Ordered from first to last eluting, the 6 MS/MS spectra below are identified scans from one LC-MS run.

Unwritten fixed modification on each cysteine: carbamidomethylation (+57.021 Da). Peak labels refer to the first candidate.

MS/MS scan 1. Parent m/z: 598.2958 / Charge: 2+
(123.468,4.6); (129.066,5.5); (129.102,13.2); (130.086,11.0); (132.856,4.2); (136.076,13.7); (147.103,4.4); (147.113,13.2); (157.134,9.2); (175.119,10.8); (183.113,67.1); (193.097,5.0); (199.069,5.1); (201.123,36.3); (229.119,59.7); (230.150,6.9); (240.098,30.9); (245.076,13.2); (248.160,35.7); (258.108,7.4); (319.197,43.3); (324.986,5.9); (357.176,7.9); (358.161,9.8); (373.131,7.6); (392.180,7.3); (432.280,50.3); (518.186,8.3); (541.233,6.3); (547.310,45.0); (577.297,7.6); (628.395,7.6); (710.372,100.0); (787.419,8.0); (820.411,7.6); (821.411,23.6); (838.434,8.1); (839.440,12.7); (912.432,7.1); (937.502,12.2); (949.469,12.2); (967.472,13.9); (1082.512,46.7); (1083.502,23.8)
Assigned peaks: 147.113 = y1+; 248.160 = y2+; 319.197 = y3+; 432.280 = y4+; 547.310 = y5+; 710.372 = y6+; 838.434 = y7+; 967.472 = y8+; 1082.512 = y9+; 229.119 = b2+; 358.161 = b3+; 129.102 = y1-H2O+; 130.086 = y1-NH3+; 230.150 = y2-H2O+; 820.411 = y7-H2O+; 821.411 = y7-NH3+; 949.469 = y8-H2O+; 201.123 = a2+; 240.098 = internal-EQ-H2O; 245.076 = internal-DE; 258.108 = internal-EQ; 392.180 = internal-YDL; 136.076 = Imm-Y
Peptide matches: {"LDEQYDLATK": 0.99}
Calculated mass: 1194.5768 Da | From protein: Golgi phosphoprotein 3 (GOLPH3, Q9H4A6)

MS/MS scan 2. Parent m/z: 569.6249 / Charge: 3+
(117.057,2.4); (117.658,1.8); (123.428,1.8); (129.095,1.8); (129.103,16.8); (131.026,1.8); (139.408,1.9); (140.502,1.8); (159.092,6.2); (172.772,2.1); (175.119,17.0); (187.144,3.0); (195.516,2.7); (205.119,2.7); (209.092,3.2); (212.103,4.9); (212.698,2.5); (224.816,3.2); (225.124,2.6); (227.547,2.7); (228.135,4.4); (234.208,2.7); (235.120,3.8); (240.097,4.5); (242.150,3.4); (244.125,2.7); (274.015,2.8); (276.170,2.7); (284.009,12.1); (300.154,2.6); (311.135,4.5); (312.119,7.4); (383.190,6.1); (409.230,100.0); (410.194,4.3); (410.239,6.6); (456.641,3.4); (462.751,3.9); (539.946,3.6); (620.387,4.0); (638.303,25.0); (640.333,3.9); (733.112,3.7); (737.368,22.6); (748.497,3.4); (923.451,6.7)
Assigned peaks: 175.119 = y1+; 409.230 = y3+; 205.119 = y3++; 638.303 = y5+; 737.368 = y6+; 923.451 = y7+; 640.333 = y10++; 240.097 = b2-H2O+; 311.135 = b3-H2O+; 312.119 = b3-NH3+; 235.120 = internal-PH; 300.154 = internal-EAV; 159.092 = Imm-W
Peptide matches: {"QEAVLDKWVNDPHR": 0.90}
Calculated mass: 1705.8536 Da | From protein: Golgi phosphoprotein 3 (GOLPH3, Q9H4A6)

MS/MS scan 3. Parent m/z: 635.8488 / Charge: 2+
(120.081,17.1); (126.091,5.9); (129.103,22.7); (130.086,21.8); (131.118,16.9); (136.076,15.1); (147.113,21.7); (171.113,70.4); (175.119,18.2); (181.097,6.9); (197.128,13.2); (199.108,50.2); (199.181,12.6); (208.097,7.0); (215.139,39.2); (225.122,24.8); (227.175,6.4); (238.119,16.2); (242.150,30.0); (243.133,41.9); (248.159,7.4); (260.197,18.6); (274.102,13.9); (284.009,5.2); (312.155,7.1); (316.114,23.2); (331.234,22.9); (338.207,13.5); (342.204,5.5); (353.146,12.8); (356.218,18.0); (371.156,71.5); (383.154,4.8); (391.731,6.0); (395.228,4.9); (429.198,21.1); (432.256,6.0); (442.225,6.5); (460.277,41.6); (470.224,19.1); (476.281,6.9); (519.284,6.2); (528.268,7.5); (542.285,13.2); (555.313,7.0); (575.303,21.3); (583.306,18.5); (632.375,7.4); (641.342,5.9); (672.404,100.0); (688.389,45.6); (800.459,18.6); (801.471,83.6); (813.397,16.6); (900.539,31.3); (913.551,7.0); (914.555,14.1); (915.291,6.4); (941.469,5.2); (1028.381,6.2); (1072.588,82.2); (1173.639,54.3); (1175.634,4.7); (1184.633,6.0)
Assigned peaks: 147.113 = y1+; 260.197 = y2+; 331.234 = y3+; 460.277 = y4+; 575.303 = y5+; 688.389 = y6+; 801.471 = y7+; 900.539 = y8+; 1072.588 = y10+; 1173.639 = y11+; 199.108 = b2+; 371.156 = b4+; 470.224 = b5+; 583.306 = b6+; 129.103 = y1-H2O+; 130.086 = y1-NH3+; 181.097 = b2-H2O+; 238.119 = b3-H2O+; 353.146 = b4-H2O+; 171.113 = a2+; 555.313 = a6+; 199.181 = internal-LL-CO; 227.175 = internal-LL; 274.102 = internal-TGD; 316.114 = internal-DEA; 342.204 = internal-LLD; 429.198 = internal-LDEA
Peptide matches: {"PTGDVLLDEALK": 0.99}
Calculated mass: 1269.6816 Da | From protein: Golgi phosphoprotein 3 (GOLPH3, Q9H4A6)

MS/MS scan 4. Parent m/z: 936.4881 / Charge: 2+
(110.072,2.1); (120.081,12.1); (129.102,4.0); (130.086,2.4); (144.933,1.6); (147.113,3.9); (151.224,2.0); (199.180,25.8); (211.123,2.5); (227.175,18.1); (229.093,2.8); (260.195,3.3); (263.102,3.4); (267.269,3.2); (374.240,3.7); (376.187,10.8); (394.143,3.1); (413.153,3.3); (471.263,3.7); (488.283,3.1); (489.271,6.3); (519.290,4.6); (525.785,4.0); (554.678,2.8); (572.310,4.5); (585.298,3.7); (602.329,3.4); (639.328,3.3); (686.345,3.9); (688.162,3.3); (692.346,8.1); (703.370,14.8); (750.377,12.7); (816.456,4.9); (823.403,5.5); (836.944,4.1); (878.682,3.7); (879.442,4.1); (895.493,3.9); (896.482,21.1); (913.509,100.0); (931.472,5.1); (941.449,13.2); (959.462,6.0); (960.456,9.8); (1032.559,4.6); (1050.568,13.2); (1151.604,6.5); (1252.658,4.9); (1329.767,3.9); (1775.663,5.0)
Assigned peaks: 147.113 = y1+; 260.195 = y2+; 488.283 = y4+; 602.329 = y5+; 703.370 = y6+; 816.456 = y7+; 913.509 = y8+; 1050.568 = y9+; 525.785 = y9++; 1151.604 = y10+; 1252.658 = y11+; 692.346 = y12++; 823.403 = y14++; 227.175 = b2+; 374.240 = b3+; 489.271 = b4+; 959.462 = b8+; 585.298 = b10++; 129.102 = y1-H2O+; 130.086 = y1-NH3+; 686.345 = y6-NH3+; 895.493 = y8-H2O+; 896.482 = y8-NH3+; 1032.559 = y9-H2O+; 471.263 = b4-H2O+; 941.449 = b8-H2O+; 199.180 = a2+; 931.472 = a8+; 229.093 = internal-NN; 263.102 = internal-FD; 376.187 = internal-LFD; 394.143 = internal-FDM; 110.072 = Imm-H; 120.081 = Imm-F
Peptide matches: {"LLFDMTTHPLTNNNIK": 0.99}
Calculated mass: 1870.9611 Da | From protein: Golgi phosphoprotein 3 (GOLPH3, Q9H4A6)

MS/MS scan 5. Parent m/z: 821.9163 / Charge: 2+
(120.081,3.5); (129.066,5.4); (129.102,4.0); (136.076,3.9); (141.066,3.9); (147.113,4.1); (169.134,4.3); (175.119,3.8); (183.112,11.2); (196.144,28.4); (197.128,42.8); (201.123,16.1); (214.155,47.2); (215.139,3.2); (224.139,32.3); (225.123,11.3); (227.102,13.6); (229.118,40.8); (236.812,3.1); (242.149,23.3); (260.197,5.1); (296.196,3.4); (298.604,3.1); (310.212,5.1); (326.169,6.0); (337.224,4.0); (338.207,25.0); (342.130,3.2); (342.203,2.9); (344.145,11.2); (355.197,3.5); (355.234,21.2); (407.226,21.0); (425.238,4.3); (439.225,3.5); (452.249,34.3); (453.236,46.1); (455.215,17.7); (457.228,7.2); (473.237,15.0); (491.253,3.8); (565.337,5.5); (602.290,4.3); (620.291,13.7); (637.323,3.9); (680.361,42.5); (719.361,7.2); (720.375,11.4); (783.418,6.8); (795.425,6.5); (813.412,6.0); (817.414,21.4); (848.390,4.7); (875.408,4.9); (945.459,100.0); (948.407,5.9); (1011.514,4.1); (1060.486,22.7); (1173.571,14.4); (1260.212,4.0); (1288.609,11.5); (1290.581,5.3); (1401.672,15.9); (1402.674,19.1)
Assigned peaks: 945.459 = y8+; 473.237 = y8++; 1060.486 = y9+; 1173.571 = y10+; 1288.609 = y11+; 1401.672 = y12+; 242.149 = b2+; 355.234 = b3+; 795.425 = b7+; 201.123 = y2-NH3+; 602.290 = y5-H2O+; 224.139 = b2-H2O+; 225.123 = b2-NH3+; 337.224 = b3-H2O+; 338.207 = b3-NH3+; 452.249 = b4-H2O+; 453.236 = b4-NH3+; 565.337 = b5-H2O+; 680.361 = b6-H2O+; 214.155 = a2+; 813.412 = prec-NH3++; 227.102 = internal-PE; 229.118 = internal-LD; 326.169 = internal-LDP; 342.130 = internal-DPE; 342.203 = internal-LLD; 344.145 = internal-DLD; 455.215 = internal-LDPE; 457.228 = internal-LDLD; 1402.674 = y12+ iso1
Peptide matches: {"QLLDLDPEVECLKA": 0.90}
Calculated mass: 1641.8284 Da | From protein: Golgi phosphoprotein 3 (GOLPH3, Q9H4A6)

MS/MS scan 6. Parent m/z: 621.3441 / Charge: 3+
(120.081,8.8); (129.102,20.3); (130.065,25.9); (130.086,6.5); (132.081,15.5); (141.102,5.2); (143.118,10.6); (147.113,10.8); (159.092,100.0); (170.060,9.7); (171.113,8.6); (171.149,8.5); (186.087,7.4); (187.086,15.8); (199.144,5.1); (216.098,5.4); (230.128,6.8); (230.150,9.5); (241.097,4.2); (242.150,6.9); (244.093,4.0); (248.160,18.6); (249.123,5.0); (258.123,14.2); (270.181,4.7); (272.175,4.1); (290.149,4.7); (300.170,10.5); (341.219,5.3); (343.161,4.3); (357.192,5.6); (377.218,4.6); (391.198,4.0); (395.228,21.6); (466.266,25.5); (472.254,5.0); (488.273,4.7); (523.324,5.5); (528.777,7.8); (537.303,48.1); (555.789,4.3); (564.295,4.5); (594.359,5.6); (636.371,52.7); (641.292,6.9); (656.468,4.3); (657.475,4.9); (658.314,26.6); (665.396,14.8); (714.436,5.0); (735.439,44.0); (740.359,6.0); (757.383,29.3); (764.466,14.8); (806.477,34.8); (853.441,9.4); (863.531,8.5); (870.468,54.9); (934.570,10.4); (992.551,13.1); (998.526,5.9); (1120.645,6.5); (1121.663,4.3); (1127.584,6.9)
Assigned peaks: 147.113 = y1+; 248.160 = y2+; 395.228 = y3+; 466.266 = y4+; 537.303 = y5+; 636.371 = y6+; 735.439 = y7+; 806.477 = y8+; 992.551 = y9+; 658.314 = b6+; 757.383 = b7+; 870.468 = b8+; 528.777 = b9++; 1127.584 = b10+; 564.295 = b10++; 129.102 = y1-H2O+; 130.086 = y1-NH3+; 230.150 = y2-H2O+; 377.218 = y3-H2O+; 488.273 = y9-NH3++; 641.292 = b6-NH3+; 740.359 = b7-NH3+; 853.441 = b8-NH3+; 143.118 = internal-AV-CO; 171.113 = internal-AV; 171.149 = internal-VV-CO; 186.087 = internal-AN; 199.144 = internal-VV; 216.098 = internal-NT; 230.128 = internal-WA-CO; 242.150 = internal-VAA; 244.093 = internal-NE; 249.123 = internal-FT; 258.123 = internal-WA; 270.181 = internal-AVV; 272.175 = internal-LW-CO; 290.149 = internal-AAF; 300.170 = internal-LW; 341.219 = internal-AVVA; 343.161 = internal-NEV; 357.192 = internal-WAV; 391.198 = internal-AAFT; 120.081 = Imm-F; 159.092 = Imm-W
Peptide matches: {"KANTNEVLWAVVAAFTK": 0.99}
Calculated mass: 1861.0098 Da | From protein: Golgi phosphoprotein 3 (GOLPH3, Q9H4A6)

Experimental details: The biological source of the sample is Homo sapiens. Note that fragmentation was by HCD.